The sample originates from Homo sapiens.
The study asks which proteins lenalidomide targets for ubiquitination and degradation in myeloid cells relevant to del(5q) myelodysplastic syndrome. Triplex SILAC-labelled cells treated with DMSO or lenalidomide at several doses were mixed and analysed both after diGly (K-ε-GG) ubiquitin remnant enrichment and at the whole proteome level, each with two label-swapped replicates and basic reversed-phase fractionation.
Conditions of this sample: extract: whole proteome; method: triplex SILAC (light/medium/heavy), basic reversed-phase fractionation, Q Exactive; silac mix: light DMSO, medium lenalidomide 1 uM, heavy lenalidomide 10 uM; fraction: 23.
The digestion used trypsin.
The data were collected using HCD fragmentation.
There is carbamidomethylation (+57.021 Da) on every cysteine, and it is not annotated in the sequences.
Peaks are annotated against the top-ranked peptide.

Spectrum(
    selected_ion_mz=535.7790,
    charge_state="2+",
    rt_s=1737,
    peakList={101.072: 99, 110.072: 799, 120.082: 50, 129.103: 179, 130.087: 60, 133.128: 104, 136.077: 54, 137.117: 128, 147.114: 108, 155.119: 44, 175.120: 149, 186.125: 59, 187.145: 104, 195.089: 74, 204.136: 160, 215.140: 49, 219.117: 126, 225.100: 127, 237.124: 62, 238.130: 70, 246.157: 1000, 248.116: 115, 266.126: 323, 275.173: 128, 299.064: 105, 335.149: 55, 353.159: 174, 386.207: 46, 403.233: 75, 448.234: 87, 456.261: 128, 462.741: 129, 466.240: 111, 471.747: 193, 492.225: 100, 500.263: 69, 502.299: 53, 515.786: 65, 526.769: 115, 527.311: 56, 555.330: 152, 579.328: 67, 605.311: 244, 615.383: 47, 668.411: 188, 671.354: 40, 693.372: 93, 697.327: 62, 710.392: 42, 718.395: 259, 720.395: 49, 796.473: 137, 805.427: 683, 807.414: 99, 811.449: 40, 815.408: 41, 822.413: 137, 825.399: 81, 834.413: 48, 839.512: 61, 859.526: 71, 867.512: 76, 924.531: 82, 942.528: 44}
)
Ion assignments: 175.120 -> y(1), 246.157 -> y(2), 492.225 -> y(4), 605.311 -> y(5), 718.395 -> y(6), 805.427 -> y(7), 471.747 -> y(8)²⁺, 500.263 -> y(9)²⁺, 266.126 -> b(3), 353.159 -> b(4), 466.240 -> b(5), 579.328 -> b(6), 825.399 -> b(8), 462.741 -> y(8)-H2O²⁺, 248.116 -> b(3)-H2O, 335.149 -> b(4)-H2O, 448.234 -> b(5)-H2O, 101.072 -> a(2), 238.130 -> a(3), 526.769 -> p-H2O²⁺, 195.089 -> internal GH, 225.100 -> internal HS, 110.072 -> immonium H
Candidates, best first:
#1 AGHSLLMDAR [0.99]
Explained intensity: 60%; From protein: Ribosome assembly protein METTL17, mitochondrial (METTL17, Q9H7H0); Position in protein: 301-310; Taxon: Homo sapiens; Measured neutral mass: 1069.543 Da; Residues whose order the peaks leave open: M7-D8